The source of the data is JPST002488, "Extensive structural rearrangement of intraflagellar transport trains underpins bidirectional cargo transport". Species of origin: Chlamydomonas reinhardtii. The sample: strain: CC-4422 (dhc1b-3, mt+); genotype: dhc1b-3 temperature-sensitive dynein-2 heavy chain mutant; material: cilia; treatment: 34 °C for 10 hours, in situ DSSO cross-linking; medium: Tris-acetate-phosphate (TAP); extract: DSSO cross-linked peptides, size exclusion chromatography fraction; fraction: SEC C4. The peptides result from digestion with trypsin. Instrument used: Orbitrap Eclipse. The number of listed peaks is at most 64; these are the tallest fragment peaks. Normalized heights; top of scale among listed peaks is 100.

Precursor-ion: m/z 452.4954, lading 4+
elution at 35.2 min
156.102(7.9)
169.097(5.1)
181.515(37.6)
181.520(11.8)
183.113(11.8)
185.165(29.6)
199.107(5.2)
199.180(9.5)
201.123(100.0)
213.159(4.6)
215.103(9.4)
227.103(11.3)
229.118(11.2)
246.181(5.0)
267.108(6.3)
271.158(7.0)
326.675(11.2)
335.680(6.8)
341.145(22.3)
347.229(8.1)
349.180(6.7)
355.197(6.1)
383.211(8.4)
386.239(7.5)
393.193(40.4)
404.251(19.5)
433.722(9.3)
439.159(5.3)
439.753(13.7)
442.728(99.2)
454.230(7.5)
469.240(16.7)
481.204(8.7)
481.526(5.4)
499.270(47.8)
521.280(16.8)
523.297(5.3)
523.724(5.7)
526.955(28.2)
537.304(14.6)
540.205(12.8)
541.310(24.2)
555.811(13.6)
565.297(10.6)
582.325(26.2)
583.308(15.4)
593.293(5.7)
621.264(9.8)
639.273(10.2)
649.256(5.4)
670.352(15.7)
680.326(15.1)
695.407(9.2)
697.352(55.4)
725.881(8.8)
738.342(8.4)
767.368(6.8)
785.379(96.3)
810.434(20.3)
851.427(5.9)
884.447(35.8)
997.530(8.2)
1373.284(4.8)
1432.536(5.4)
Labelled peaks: 246.18 y2 +VK, 347.23 y3 +T, 404.25 y4 +G, 541.31 y5 +H, 271.16 y5++, 670.35 y6 +E, 335.68 y6++, 785.38 y7 +D, 393.19 y7++, 884.45 y8 +V, 442.73 y8++, 997.53 y9 +L, 499.27 y9++, 555.81 y10++ +L, 725.88 y13++ +PEN, 526.96 y14+++ +K, 229.12 b2 +DI, 583.31 b5 +KPE, 697.35 b6 +N, 349.18 b6++, 810.43 b7 +L, 386.24 y4-H2O, 523.30 y5-H2O, 326.68 y6-H2O++, 767.37 y7-H2O, 433.72 y8-H2O++, 565.30 b5-H2O, 680.33 b6-NH3, 201.12 a2, 185.17 internal LV-CO, 199.11 internal PE-CO, 213.16 internal LV, 215.10 internal VD, 227.10 internal PE, 267.11 internal EH, 341.15 internal PEN, 355.20 internal KPE, 439.16 internal DEHG, 454.23 internal PENL, 469.24 internal KPEN, 481.20 internal VDEH
Ranked matches:
  DIKPENLLVDEHGTVK	0.99
PTMs: none | Calculated mass: 1805.9523 Da | Intensity explained: 78% | Bonds covered: 12 of 15 | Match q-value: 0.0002 | Protein match: Protein kinase domain-containing protein (CHLRE_03g164250v5, A0A2K3DWM0) | Protein positions: 1625-1640 | Order not shown by the fragments: D1-I2, P4-E5, V15-K16